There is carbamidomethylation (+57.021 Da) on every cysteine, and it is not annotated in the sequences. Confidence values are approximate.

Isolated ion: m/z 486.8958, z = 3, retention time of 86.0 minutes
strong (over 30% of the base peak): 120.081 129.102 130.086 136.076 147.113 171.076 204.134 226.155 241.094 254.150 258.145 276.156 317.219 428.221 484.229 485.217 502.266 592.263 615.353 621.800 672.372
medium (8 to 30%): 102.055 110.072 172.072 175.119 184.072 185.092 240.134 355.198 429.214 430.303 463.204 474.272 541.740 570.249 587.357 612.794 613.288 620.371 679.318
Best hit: TDYIPLLDVDEK with a calcium ion in place of two protons (+37.947 Da); the site is not settled [0.40]; else ESEDHLKENTEK [0.25]
The fragments do not clearly separate these candidates.
What each peak is for the leading candidate: 147.113 -> y1, 276.156 -> y2, 621.800 -> y10^2, 679.318 -> y11^2, 129.102 -> y1-18, 130.086 -> y1-17, 258.145 -> y2-18, 612.794 -> y10-18^2, 613.288 -> y10-17^2, 102.055 -> immonium E, 136.076 -> immonium Y

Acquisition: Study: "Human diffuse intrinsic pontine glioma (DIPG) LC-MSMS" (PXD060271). The sample under study is from Homo sapiens. Recorded for this sample: material: cells; extract: anti-Flag immunoprecipitation. Protease: trypsin. Instrument: Q Exactive HF (fragmentation by HCD).